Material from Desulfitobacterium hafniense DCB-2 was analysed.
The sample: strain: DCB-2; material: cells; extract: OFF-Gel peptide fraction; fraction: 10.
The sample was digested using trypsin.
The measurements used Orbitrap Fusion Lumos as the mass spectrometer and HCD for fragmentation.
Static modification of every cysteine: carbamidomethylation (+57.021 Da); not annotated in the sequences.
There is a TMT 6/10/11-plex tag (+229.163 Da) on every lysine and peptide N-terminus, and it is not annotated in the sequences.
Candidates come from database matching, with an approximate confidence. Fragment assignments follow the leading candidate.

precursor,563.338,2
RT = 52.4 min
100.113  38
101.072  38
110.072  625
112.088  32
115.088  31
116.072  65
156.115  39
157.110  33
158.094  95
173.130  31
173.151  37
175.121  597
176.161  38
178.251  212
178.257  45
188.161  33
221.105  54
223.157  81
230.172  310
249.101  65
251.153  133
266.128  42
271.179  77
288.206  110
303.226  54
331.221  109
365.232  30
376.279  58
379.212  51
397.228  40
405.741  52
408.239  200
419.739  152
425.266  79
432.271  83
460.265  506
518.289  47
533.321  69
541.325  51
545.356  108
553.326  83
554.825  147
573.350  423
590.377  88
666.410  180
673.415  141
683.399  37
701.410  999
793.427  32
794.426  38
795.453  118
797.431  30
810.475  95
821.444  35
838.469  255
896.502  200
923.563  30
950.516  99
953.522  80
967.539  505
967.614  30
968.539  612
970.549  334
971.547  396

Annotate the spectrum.
y1	175.121
y2	288.206
y3	425.266
y4	553.326
y5	666.410
y6	795.453
b1	331.221
b2	460.265
b3	573.350
b4	701.410
b5	838.469
b5++	419.739
y1-H2O	157.110
y1-NH3	158.094
y2-NH3	271.179
y3-NH3	408.239
b4-H2O	683.399
b5-NH3	821.444
a1	303.226
a2	432.271
a3	545.356
a4	673.415
a5	810.475
parent-NH3++	554.825
internal HL-CO	223.157
internal HL	251.153
internal QH	266.128
internal IQH	379.212
Q immonium	101.072
H immonium	110.072
R-NH3 immonium	112.088
whole tag	230.172

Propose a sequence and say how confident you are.
TEIQHLR
Chance of being right: 95%

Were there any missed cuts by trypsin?
No missed sites.

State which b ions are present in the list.
b1, b2, b3, b4 and b5.

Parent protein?
Pseudouridine synthase (Dhaf_3411, B8FPJ7), residues 243 to 249.

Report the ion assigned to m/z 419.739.
m/z 419.739 represents b5++, namely the first 5 residues (TEIQH), charge 2+.